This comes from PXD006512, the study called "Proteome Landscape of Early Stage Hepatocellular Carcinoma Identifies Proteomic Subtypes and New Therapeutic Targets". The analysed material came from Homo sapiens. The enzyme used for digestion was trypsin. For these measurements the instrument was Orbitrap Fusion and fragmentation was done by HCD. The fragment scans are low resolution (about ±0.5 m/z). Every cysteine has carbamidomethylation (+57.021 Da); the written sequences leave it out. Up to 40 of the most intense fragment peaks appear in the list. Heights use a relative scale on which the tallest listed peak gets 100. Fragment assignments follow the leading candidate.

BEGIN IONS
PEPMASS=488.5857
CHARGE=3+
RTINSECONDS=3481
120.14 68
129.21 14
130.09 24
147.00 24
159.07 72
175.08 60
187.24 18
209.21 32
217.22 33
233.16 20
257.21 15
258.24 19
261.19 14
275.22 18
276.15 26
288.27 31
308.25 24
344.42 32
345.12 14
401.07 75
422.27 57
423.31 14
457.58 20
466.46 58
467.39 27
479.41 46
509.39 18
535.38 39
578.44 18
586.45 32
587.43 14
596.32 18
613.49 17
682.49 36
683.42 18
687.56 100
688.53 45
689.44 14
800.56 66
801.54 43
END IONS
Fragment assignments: y2 275.22, y4 535.38, y5 682.49, b2 209.21, b3 308.25, b5 509.39, b6 596.32, y1-17 130.09, y2-18 257.21, y2-17 258.24, b10-18^2+ 586.45, y3 or b4 422.27, imm(F) 120.14, imm(W) 159.07, y5 isotope 683.42
ID: AHVNSSWFIFQK [secure]
Modifications: none | Calculated monoisotopic mass: 1462.7357 Da | Mass error: -0.3 ppm | Intensity explained: 37% | Backbone bonds with an ion: 7 of 11 | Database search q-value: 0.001 | Source protein: Kynurenine 3-monooxygenase (KMO, O15229) | Taxon: Homo sapiens | Neutral mass: 1462.735 Da | Residues the ladder does not order: A1-H2, N4-S5, I9-F10, Q11-K12